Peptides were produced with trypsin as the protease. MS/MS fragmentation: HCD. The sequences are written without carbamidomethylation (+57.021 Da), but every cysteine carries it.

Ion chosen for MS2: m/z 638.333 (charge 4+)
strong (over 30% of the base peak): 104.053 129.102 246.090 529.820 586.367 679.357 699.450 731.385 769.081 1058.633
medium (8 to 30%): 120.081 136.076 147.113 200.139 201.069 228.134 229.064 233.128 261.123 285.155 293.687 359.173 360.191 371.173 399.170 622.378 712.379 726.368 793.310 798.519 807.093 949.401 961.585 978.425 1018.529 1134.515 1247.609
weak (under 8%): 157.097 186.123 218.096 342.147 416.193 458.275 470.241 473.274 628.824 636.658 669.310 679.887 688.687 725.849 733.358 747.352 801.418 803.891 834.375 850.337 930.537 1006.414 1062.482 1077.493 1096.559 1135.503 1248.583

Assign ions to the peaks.
y1 = 147.113; y5 = 586.367; y5 2+ = 293.687; y6 = 699.450; y7 = 798.519; y8 = 961.585; y9 = 1058.633; y9 2+ = 529.820; y11 2+ = 622.378; y12 2+ = 679.887; y18 2+ = 1018.529; y18 3+ = 679.357; y19 3+ = 712.379; y20 3+ = 731.385; y21 3+ = 769.081; y22 3+ = 807.093; b2 = 246.090; b3 = 359.173; b4 = 416.193; y1-H2O = 129.102; b2-NH3 = 229.064; b3-NH3 = 342.147; b4-NH3 = 399.170; a2 = 218.096; GV internal = 157.097; GK internal = 186.123; NL-CO internal = 200.139; NL internal = 228.134; PY-CO internal = 233.128; PY internal = 261.123; NLG internal = 285.155; PYV internal = 360.191; PYVL internal = 473.274; immonium M = 104.053; immonium Y = 136.076

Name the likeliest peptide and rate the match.
MNLGVGAYRDDN(+0.98)GKPYVLPSVRK
Assignment confidence: 0.95
Competing matches: none

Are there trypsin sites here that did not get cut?
The enzyme failed to cut after R9 and R22, giving a count of 2.

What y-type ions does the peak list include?
y1, y5, y6, y7, y8, y9, y11, y12, y18, y19, y20, y21 and y22.